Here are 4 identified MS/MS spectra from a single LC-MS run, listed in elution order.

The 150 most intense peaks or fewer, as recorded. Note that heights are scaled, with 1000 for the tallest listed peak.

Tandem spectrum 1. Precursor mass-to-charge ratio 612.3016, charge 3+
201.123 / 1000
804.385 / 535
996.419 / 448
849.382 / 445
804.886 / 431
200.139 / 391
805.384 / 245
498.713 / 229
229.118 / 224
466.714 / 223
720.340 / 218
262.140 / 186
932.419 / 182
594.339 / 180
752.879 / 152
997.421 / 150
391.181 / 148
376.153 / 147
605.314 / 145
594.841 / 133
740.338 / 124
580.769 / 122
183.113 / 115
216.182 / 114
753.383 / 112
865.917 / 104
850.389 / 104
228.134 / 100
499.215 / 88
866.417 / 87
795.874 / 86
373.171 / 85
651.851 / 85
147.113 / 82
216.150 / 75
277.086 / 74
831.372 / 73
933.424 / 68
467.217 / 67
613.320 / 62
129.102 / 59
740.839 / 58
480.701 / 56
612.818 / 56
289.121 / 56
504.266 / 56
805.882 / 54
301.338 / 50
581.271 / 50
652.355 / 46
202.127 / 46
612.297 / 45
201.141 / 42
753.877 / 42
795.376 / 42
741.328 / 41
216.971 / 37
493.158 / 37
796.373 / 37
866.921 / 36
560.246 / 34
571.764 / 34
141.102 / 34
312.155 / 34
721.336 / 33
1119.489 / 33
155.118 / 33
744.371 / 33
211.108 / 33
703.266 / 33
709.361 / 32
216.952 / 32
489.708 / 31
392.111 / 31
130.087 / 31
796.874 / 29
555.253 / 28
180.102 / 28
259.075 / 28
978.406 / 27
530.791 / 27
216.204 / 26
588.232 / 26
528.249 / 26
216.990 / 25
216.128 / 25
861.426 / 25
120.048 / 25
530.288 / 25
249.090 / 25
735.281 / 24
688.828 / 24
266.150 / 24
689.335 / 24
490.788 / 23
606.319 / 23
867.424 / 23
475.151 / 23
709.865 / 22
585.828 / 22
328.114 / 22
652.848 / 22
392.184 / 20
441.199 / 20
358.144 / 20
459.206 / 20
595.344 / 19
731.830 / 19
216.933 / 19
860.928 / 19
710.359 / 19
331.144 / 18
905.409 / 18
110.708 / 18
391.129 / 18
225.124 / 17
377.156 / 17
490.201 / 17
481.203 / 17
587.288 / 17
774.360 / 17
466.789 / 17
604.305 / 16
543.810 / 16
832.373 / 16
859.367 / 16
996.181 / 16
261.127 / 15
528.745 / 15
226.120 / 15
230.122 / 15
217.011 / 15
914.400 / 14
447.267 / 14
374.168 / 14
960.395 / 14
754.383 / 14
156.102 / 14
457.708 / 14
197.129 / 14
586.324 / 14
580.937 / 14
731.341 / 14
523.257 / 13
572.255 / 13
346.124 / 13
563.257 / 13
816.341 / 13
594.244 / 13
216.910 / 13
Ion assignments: 147.113 -> y1, 543.810 -> y10^2, 594.339 -> y11^2, 651.851 -> y12^2, 709.361 -> y13^2, 752.879 -> y14^2, 804.385 -> y15^2, 860.928 -> y16^2, 228.134 -> b2, 331.144 -> b3, 129.102 -> y1-H2O, 130.087 -> y1-NH3, 180.102 -> y4-NH3^2, 585.828 -> y11-NH3^2, 744.371 -> y14-NH3^2, 795.376 -> y15-H2O^2, 795.874 -> y15-NH3^2, 211.108 -> b2-NH3, 200.139 -> a2, 612.297 -> parent^3, 201.141 -> a2+i, 586.324 -> y11-NH3^2+i, 594.841 -> y11^2+i, 595.344 -> y11^2+2i, 652.355 -> y12^2+i, 709.865 -> y13^2+i, 753.383 -> y14^2+i, 753.877 -> y14^2+2i, 754.383 -> y14^2+3i, 796.373 -> y15-NH3^2+i, 796.874 -> y15-NH3^2+2i, 804.886 -> y15^2+i, 805.384 -> y15^2+2i, 805.882 -> y15^2+3i, 861.426 -> y16^2+i
Ranking:
  NLCSDDTPMVRRAAASK (confidence 99%)
Precursor mass error: +0.2 ppm
Likely also present: DIM(+15.99)EDTIEDK, charge 2, m/z 612.77; its peaks: 229.118 -> b2, 262.140 -> y2, 376.153 -> b3, 391.181 -> y3, 504.266 -> y4, 605.314 -> y5, 720.340 -> y6, 849.382 -> y7, 996.419 -> y8

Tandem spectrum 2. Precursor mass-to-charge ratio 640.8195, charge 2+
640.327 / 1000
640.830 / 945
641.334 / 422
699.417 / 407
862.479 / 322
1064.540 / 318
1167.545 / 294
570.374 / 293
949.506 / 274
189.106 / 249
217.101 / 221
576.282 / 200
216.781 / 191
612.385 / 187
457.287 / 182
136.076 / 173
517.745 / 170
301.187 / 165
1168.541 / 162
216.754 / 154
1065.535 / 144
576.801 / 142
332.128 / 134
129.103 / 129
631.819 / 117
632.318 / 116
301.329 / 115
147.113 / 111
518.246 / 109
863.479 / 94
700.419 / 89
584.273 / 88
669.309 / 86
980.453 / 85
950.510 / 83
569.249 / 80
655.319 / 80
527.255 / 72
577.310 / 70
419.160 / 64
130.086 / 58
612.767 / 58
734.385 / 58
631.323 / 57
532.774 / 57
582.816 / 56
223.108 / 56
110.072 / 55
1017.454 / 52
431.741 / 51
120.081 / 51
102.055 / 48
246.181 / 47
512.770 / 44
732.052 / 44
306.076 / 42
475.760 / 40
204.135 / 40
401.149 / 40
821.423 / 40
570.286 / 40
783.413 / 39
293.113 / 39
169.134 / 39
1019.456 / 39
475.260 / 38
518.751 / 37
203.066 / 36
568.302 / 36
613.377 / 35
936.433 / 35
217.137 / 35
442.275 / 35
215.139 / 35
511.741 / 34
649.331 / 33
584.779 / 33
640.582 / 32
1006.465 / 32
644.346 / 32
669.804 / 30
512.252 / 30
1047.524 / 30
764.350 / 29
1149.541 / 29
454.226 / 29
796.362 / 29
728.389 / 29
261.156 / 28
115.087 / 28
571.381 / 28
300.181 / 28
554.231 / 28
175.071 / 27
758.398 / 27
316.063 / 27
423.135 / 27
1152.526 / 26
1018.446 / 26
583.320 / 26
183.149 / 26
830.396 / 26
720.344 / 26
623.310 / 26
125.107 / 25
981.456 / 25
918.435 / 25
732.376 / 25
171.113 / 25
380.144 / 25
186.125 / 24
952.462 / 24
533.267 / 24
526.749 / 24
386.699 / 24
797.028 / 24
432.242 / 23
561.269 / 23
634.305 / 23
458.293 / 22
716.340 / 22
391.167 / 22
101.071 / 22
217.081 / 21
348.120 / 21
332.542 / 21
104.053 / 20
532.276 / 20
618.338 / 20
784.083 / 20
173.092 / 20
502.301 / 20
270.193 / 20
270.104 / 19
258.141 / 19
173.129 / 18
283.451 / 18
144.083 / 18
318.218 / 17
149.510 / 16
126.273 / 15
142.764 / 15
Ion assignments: 147.113 -> y1, 204.135 -> y2, 301.187 -> y3, 457.287 -> y4, 570.374 -> y5, 699.417 -> y6, 862.479 -> y7, 431.741 -> y7^2, 949.506 -> y8, 475.260 -> y8^2, 1064.540 -> y9, 532.774 -> y9^2, 1167.545 -> y10, 584.273 -> y10^2, 217.101 -> b2, 332.128 -> b3, 419.160 -> b4, 980.453 -> b8, 129.103 -> y1-H2O, 130.086 -> y1-NH3, 186.125 -> y2-H2O, 1047.524 -> y9-NH3, 1149.541 -> y10-H2O, 401.149 -> b4-H2O, 189.106 -> a2, 391.167 -> a4, 952.462 -> a8, 631.819 -> parent-H2O^2, 175.071 -> int DS-CO, 203.066 -> int DS, 270.193 -> int IR, 293.113 -> int YE, 306.076 -> int CDS, 380.144 -> int SYE, 102.055 -> imm(E), 136.076 -> imm(Y), 432.242 -> y7^2+i, 458.293 -> y4+i, 475.760 -> y8^2+i, 571.381 -> y5+i, 584.779 -> y10^2+i, 632.318 -> parent-H2O^2+i, 700.419 -> y6+i, 863.479 -> y7+i, 950.510 -> y8+i, 981.456 -> b8+i, 1065.535 -> y9+i, 1168.541 -> y10+i
Ranking:
  LCDSYEIRPGK (confidence 99%)
Precursor mass error: +1.1 ppm

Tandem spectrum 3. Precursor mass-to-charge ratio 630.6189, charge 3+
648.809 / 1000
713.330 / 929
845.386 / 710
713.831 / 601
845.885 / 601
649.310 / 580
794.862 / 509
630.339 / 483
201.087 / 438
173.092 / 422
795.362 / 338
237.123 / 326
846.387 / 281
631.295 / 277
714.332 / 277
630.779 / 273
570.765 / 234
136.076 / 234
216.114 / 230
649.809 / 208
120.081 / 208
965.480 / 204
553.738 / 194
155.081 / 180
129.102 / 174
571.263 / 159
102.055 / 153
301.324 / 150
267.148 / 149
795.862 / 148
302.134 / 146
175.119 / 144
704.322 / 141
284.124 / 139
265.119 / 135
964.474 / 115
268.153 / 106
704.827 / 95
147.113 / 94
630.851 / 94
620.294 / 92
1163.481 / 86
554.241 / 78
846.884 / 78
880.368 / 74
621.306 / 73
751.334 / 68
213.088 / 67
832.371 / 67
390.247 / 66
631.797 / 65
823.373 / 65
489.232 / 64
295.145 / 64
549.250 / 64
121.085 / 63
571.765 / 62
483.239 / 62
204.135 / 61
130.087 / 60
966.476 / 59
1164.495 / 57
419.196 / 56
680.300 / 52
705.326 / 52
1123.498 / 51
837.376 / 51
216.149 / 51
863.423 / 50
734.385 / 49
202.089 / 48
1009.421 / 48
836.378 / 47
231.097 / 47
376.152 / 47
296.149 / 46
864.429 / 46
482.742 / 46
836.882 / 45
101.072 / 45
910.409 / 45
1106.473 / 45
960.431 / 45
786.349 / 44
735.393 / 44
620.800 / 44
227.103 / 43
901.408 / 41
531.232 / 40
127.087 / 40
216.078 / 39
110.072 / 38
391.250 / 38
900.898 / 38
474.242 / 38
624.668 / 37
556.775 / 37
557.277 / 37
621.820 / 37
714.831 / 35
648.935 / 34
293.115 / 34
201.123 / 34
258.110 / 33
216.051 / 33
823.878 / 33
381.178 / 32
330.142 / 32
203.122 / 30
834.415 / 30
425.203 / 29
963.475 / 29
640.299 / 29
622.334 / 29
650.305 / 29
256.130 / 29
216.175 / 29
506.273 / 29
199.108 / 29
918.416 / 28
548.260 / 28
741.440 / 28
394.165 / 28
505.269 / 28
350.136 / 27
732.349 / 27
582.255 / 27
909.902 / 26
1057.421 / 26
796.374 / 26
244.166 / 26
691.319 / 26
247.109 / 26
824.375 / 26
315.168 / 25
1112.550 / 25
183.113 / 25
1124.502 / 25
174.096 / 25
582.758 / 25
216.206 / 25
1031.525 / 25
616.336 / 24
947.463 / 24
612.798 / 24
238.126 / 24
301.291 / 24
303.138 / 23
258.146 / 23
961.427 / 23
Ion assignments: 175.119 -> y1, 425.203 -> y7^2, 489.232 -> y8^2, 570.765 -> y9^2, 620.294 -> y10^2, 648.809 -> y11^2, 713.330 -> y12^2, 794.862 -> y13^2, 845.386 -> y14^2, 909.902 -> y15^2, 201.087 -> b2, 302.134 -> b3, 832.371 -> y7-NH3, 960.431 -> y8-NH3, 1123.498 -> y9-NH3, 640.299 -> y11-NH3^2, 704.322 -> y12-H2O^2, 786.349 -> y13-NH3^2, 836.378 -> y14-H2O^2, 900.898 -> y15-H2O^2, 284.124 -> b3-H2O, 173.092 -> a2, 213.088 -> int ET-H2O, 231.097 -> int ET, 237.123 -> int TY-CO, 247.109 -> int TY-H2O, 265.119 -> int TY, 293.115 -> int YE, 350.136 -> int YEG, 101.072 -> imm(Q), 102.055 -> imm(E), 136.076 -> imm(Y), 174.096 -> a2+i, 202.089 -> b2+i, 238.126 -> int TY-CO+i, 303.138 -> b3+i, 571.263 -> y9^2+i, 571.765 -> y9^2+2i, 620.800 -> y10^2+i, 649.310 -> y11^2+i, 649.809 -> y11^2+2i, 650.305 -> y11^2+3i, 704.827 -> y12-H2O^2+i, 705.326 -> y12-H2O^2+2i, 713.831 -> y12^2+i, 714.332 -> y12^2+2i, 714.831 -> y12^2+3i, 795.362 -> y13^2+i, 795.862 -> y13^2+2i, 836.882 -> y14-H2O^2+i, 845.885 -> y14^2+i, 846.387 -> y14^2+2i, 846.884 -> y14^2+3i, 910.409 -> y15^2+i, 961.427 -> y8-NH3+i, 1124.502 -> y9-NH3+i
Ranking:
  AETYEGVYQCTARNER (confidence 99%)
Precursor mass error: -1.3 ppm

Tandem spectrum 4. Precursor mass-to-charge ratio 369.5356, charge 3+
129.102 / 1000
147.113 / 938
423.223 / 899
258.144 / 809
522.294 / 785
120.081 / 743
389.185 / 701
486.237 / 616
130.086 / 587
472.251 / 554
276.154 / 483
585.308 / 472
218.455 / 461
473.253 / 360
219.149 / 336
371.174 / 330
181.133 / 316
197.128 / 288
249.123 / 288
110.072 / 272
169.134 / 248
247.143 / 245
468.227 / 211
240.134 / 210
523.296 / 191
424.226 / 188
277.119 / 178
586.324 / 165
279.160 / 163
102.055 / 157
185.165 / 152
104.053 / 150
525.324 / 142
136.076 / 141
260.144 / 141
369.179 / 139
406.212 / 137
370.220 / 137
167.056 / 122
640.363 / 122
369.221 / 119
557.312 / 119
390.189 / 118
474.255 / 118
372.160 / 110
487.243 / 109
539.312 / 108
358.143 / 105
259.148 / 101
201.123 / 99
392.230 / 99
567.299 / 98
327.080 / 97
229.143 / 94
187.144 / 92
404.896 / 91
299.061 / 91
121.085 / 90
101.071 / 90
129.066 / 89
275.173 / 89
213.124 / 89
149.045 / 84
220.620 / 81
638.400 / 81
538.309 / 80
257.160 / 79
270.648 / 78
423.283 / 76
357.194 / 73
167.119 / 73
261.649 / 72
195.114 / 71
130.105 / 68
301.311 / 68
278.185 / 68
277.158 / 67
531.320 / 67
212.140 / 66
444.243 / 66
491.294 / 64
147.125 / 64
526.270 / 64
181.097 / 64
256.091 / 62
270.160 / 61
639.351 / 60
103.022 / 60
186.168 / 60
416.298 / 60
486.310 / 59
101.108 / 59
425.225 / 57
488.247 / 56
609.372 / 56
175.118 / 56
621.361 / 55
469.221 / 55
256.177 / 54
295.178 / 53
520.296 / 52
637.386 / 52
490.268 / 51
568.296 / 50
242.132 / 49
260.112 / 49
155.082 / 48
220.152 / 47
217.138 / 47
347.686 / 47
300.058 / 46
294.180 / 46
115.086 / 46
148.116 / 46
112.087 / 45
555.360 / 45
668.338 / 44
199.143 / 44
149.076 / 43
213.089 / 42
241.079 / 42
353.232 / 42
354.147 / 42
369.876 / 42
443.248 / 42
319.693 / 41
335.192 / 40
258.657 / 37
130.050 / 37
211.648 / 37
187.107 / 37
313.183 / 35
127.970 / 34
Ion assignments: 147.113 -> y1, 276.154 -> y2, 423.223 -> y3, 522.294 -> y4, 261.649 -> y4^2, 621.361 -> y5, 260.144 -> b2, 389.185 -> b3, 486.237 -> b4, 585.308 -> b5, 129.102 -> y1-H2O, 130.086 -> y1-NH3, 258.144 -> y2-H2O, 242.132 -> b2-H2O, 371.174 -> b3-H2O, 372.160 -> b3-NH3, 468.227 -> b4-H2O, 567.299 -> b5-H2O, 101.108 -> a1, 557.312 -> a5, 169.134 -> int PV-CO, 197.128 -> int PV, 199.143 -> int VV, 219.149 -> int VF-CO, 247.143 -> int VF, 249.123 -> int FE-CO, 277.119 -> int FE, 358.143 -> int MEP, 102.055 -> imm(E), 104.053 -> imm(M), 120.081 -> imm(F), 121.085 -> imm(F)+i, 130.105 -> y1-H2O+i, 148.116 -> y1+i, 220.152 -> int VF-CO+i, 259.148 -> y2-H2O+i, 277.158 -> y2+i, 390.189 -> b3+i, 424.226 -> y3+i, 425.225 -> y3+2i, 487.243 -> b4+i, 488.247 -> b4+2i, 523.296 -> y4+i
Ranking:
  KMEPVVFEK (confidence 99%)
Precursor mass error: +0.7 ppm

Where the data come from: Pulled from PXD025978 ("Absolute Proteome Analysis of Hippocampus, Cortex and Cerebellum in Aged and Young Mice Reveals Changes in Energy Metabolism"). Species: Mus musculus. Brain regions lysed in SDS; MED FASP digestion with LysC then trypsin without cysteine alkylation; LC-MS/MS on Q Exactive HF; MaxQuant analysis with total protein approach quantification. Sample details: strain: C57BL/10J; extract: SDS lysate, MED FASP LysC and trypsin digest. Peptides were generated by digestion with trypsin. Instrument: Q Exactive HF; fragmentation: HCD.